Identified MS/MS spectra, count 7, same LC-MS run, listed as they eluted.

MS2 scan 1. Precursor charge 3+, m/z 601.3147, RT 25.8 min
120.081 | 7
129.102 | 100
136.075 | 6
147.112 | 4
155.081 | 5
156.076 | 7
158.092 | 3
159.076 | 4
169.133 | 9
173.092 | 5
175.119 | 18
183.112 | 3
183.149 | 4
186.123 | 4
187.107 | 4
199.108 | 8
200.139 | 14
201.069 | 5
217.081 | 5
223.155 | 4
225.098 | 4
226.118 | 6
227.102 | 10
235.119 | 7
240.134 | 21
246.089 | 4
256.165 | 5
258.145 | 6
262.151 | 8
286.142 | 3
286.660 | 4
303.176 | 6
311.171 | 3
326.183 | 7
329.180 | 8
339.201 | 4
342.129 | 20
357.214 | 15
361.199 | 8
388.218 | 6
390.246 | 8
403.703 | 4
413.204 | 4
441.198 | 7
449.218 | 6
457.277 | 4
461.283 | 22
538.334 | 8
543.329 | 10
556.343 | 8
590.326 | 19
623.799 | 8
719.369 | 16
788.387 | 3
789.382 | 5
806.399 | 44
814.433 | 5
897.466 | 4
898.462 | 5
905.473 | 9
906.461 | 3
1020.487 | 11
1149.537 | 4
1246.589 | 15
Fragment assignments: 175.119: y1 +R, 262.151: y2 +S, 390.246: y3 +K, 461.283: y4 +A, 590.326: y5 +E, 719.369: y6 +E, 806.399: y7 +S, 403.703: y7^2+, 905.473: y8 +V, 1020.487: y9 +D, 1149.537: y10 +E, 1246.589: y11 +P, 623.799: y11^2+, 200.139: b2 +AK, 329.180: b3 +E, 457.277: b4 +K, 556.343: b5 +V, 897.466: b8 +PED, 158.092: y1-NH3, 286.660: y5-H2O^2+, 788.387: y7-H2O, 183.112: b2-NH3, 311.171: b3-H2O, 538.334: b5-H2O, 187.107: internal VS, 199.108: internal PE-CO, 217.081: internal SE, 227.102: internal PE, 240.134: internal KE-H2O, 258.145: internal KE, 339.201: internal EKV-H2O, 342.129: internal PED, 357.214: internal EKV, 441.198: internal VPED
Assignment: AKEKVPEDVSEEAKSR
ID confidence: almost certain, 99%
PTMs: none
Error: +0.3 ppm

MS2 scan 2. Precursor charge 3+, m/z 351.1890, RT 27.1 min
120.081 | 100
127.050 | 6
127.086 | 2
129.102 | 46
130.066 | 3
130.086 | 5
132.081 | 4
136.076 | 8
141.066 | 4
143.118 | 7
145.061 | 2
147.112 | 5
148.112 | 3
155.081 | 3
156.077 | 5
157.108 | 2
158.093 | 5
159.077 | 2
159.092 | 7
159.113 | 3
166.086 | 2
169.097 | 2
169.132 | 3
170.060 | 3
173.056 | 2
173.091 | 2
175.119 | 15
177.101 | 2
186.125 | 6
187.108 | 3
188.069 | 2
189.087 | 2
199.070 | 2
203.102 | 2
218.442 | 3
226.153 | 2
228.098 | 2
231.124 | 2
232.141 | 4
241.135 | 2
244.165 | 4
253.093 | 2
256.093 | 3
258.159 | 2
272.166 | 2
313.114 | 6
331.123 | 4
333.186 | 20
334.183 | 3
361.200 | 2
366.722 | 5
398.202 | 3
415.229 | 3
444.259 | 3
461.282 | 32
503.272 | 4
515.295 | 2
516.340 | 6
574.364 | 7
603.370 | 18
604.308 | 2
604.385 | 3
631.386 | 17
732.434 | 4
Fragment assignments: 175.119: y1 +R, 232.141: y2 +G, 333.186: y3 +T, 461.282: y4 +K, 574.364: y5 +I, 631.386: y6 +G, 732.434: y7 +T, 366.722: y7^2+, 157.108: y1-H2O, 158.093: y1-NH3, 444.259: y4-NH3, 415.229: y8-H2O^2+, 177.101: a2, 141.066: internal TG-H2O, 145.061: internal GD-CO, 159.077: internal TG, 173.056: internal GD, 331.123: internal GDTG, 120.081: imm(F)
Assignment: FGDTGIKTGR
ID confidence: almost certain, 99%
PTMs: none
Error: -0.6 ppm

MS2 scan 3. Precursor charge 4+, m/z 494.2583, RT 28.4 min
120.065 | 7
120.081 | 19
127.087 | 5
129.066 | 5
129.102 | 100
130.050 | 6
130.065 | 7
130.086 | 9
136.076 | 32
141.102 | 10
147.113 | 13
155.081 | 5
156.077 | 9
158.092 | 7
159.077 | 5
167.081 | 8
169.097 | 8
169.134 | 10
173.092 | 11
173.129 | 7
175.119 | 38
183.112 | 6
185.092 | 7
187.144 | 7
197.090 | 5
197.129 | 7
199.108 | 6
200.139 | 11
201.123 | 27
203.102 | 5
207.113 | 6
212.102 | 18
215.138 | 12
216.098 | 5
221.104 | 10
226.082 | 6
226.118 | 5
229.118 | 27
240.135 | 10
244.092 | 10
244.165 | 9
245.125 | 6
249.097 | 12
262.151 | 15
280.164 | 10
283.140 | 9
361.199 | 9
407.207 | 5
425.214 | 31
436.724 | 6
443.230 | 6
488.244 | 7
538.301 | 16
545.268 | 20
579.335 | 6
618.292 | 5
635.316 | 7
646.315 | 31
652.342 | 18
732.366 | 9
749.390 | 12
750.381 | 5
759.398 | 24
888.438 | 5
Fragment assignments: 175.119: y1 +R, 262.151: y2 +S, 425.214: y3 +Y, 538.301: y4 +I, 652.342: y5 +N, 749.390: y6 +P, 200.139: b2 +AK, 436.724: b8^2+, 158.092: y1-NH3, 245.125: y2-NH3, 407.207: y3-H2O, 635.316: y5-NH3, 732.366: y6-NH3, 183.112: b2-NH3, 283.140: internal PAN, 136.076: imm(Y)
Assignment: AKEATKQDPANAPNIYSR
ID confidence: highly likely, 90%
PTMs: none
Error: +3.8 ppm

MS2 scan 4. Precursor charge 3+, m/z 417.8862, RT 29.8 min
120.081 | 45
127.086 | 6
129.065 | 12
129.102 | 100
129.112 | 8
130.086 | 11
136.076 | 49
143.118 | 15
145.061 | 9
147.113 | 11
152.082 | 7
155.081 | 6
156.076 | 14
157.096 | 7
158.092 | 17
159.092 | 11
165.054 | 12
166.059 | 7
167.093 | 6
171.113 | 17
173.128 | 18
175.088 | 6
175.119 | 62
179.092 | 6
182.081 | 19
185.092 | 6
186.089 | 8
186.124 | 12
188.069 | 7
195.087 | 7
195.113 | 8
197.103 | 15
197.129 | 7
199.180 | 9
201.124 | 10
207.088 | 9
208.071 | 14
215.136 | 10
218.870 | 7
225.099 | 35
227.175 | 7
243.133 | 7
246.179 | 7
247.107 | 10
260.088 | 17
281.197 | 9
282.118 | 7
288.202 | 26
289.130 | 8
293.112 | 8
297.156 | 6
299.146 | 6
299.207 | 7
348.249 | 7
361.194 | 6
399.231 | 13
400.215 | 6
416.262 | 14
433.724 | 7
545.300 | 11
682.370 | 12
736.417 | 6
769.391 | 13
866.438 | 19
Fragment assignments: 175.119: y1 +R, 416.262: y4 +LGA, 545.300: y5 +E, 682.370: y6 +H, 769.391: y7 +S, 866.438: y8 +P, 433.724: y8^2+, 171.113: b2 +LG, 158.092: y1-NH3, 399.231: y4-NH3, 143.118: a2, 186.089: internal GAG, 129.112: imm(R)
Assignment: LGAGSPSHELGAR
ID confidence: almost certain, 99%
PTMs: none
Error: +0.0 ppm

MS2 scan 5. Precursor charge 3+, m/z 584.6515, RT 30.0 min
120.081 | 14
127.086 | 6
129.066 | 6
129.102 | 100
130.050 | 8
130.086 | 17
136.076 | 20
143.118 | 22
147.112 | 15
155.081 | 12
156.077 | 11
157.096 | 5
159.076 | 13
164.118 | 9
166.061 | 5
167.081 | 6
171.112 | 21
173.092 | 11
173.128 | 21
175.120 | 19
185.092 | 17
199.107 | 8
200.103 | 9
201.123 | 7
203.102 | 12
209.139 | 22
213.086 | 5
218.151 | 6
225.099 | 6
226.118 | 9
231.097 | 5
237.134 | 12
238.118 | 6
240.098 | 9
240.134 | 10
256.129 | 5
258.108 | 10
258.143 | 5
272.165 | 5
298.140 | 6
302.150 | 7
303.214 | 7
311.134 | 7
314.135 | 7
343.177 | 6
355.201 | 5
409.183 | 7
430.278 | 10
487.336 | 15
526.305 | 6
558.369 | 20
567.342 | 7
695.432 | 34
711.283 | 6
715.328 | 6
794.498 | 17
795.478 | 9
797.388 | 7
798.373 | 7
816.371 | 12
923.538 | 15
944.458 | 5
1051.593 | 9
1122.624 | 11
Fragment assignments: 147.112: y1 +K, 303.214: y2 +R, 487.336: y4 +AI, 558.369: y5 +A, 695.432: y6 +H, 794.498: y7 +V, 923.538: y8 +E, 1051.593: y9 +Q, 526.305: y9^2+, 1122.624: y10 +A, 171.112: b2 +VA, 272.165: b3 +T, 129.102: y1-H2O, 130.086: y1-NH3, 355.201: b4-H2O, 143.118: a2
Assignment: VATTEQAQEVHAAIRK
ID confidence: almost certain, 99%
PTMs: none
Error: +0.0 ppm

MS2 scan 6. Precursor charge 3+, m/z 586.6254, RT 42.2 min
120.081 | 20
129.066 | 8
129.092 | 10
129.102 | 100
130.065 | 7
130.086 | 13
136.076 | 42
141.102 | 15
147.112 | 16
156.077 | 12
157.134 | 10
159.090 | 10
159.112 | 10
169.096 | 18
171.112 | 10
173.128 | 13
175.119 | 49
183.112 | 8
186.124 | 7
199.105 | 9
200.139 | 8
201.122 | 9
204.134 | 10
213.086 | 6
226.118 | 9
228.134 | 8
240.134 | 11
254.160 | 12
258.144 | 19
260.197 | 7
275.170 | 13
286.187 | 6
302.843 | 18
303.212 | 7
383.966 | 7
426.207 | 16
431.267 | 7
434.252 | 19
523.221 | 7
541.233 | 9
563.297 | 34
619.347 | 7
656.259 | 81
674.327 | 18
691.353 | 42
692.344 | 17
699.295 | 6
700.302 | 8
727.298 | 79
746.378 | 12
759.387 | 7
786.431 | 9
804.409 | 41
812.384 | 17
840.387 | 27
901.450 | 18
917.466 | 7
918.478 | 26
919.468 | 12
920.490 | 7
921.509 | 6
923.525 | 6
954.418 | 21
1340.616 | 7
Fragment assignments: 175.119: y1 +R, 303.212: y2 +K, 434.252: y3 +M, 563.297: y4 +E, 691.353: y5 +Q, 918.478: y7 +NL, 254.160: b2 +RP, 426.207: b4 +GD, 541.233: b5 +D, 656.259: b6 +D, 727.298: b7 +A, 840.387: b8 +L, 954.418: b9 +N, 286.187: y2-NH3, 674.327: y5-NH3, 786.431: y6-H2O, 901.450: y7-NH3, 523.221: b5-H2O, 812.384: a8, 200.139: internal LN-CO, 228.134: internal LN
Assignment: RPGDDDALNLQEMKR
ID confidence: almost certain, 99%
PTMs: none
Error: +1.0 ppm

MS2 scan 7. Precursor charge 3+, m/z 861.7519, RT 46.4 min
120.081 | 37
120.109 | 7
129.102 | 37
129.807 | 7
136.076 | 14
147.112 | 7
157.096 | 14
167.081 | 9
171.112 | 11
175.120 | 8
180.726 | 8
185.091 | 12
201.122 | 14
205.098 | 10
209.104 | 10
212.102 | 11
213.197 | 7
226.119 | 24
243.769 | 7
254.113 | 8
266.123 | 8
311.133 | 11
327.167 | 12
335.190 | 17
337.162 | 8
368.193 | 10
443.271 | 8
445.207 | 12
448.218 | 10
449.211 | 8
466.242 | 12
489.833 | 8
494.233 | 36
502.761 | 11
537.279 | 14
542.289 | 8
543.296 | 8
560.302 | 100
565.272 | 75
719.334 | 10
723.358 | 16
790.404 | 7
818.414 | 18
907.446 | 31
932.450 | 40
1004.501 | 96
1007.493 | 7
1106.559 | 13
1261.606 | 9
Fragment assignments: 147.112: y1 +K, 335.190: y3 +TS, 560.302: y5 +PQ, 723.358: y6 +Y, 907.446: y8 +PS, 1004.501: y9 +P, 502.761: y9^2+, 494.233: b4, 565.272: b5 +A, 719.334: b7 +PG, 818.414: b8 +V, 932.450: b9 +N, 129.102: y1-H2O, 542.289: y5-H2O, 201.122: a2, 157.096: internal GV, 167.081: internal PS-H2O, 185.091: internal PS, 205.098: internal GF, 209.104: internal HA, 212.102: internal NP, 226.119: internal PQ, 266.123: internal QH, 327.167: internal PQT, 337.162: internal QHA, 368.193: internal PGVN, 445.207: internal PPSY, 120.081: imm(F), 136.076: imm(Y)
Assignment: DIQHAPGVNPSSGFATPPSYPQTSK
ID confidence: highly likely, 90%
PTMs: none
Error: -2.4 ppm

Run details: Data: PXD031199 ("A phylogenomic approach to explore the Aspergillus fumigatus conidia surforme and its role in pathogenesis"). Trypsin shaving of the conidial surface of four Aspergillus species (A. fumigatus, A. fischeri, A. oerlinghausenensis, A. lentulus) in resting and swollen (4 h germinated) conidia. The aim is to find surface proteins unique to A. fumigatus. Three biological replicates per species. Trypsin shaving of 1e9 conidia for 5 min at 37 C, filtered, acidified, dried; nanoLC (C18, 90 min gradient) on Q Exactive HF, Top15 DDA, positive mode. Sample details: material: conidial surface peptides (trypsin shaving); medium: potato dextrose agar. The proteins were cleaved with trypsin. The instrument was Q Exactive HF.